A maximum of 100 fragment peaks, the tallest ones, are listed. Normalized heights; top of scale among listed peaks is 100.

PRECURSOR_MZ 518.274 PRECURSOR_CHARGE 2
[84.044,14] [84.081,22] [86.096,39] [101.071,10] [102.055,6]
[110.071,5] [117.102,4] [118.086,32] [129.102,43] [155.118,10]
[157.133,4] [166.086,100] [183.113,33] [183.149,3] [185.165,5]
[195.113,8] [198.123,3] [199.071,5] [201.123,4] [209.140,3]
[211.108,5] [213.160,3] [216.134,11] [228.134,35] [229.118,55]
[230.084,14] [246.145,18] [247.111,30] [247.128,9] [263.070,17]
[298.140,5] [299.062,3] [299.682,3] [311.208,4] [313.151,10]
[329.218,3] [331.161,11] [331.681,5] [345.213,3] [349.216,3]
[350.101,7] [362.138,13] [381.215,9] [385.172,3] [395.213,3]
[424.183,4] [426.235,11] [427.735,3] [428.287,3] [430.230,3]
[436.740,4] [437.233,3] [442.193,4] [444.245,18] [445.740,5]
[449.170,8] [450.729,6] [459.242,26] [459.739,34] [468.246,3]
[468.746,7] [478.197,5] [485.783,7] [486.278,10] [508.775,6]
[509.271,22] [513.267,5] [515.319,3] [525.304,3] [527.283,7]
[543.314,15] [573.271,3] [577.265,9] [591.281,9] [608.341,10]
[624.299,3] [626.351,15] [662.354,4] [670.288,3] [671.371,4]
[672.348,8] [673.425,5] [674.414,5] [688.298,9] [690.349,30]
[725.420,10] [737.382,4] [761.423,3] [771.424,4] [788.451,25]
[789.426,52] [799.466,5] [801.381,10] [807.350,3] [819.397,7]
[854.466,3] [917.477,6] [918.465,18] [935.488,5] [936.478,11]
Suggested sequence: KLVSDEM[+15.9949]VV
Confidence: fairly confident
Modified residues: oxidation on M7
Elemental formula: C44H78N10O16S
Matched intensity: 22%
Cleavages seen: 5 of 8
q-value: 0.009
Organism: Homo sapiens
Order not shown by the fragments: K1-S4
Annotation:
m/z 86.096: imm(L/I)
m/z 459.739: b8^2
m/z 118.086: y1
m/z 509.271: precursor-18^2
m/z 84.081: imm(K-17)
m/z 918.465: b8
m/z 543.314: b5
m/z 84.044: imm(E-18)
m/z 486.278: precursor-64^2
m/z 801.381: b7-18
m/z 672.348: b6
m/z 819.397: b7
m/z 450.729: b8-18^2
m/z 102.055: imm(E)
m/z 428.287: b4
m/z 515.319: a5
m/z 525.304: b5-18
m/z 854.466: b8-64
Probably co-isolated: VM[+15.9949]DSKIVQV (2+, m/z 517.78): y2 246.145, b2 247.111, y3 345.213, b3 362.138, b4 449.170, b5 577.265, y6 673.425, b6 690.349, y7 788.451, b8 917.477, y8 935.488

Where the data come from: In terms of species, the sample is from Homo sapiens. Recorded for this sample: run type: fraction series; strain: SK-N-MC expressing HLA-A*02:01; material: cells; health: Ewing sarcoma; treatment: interferon gamma; dose: 100 IU/mL; time: 24 h; extract: HLA class I peptides (bb7.2 immunoprecipitation); fraction: 6. There was no protease digestion in this experiment. Recorded with HCD fragmentation (instrument: Orbitrap Fusion).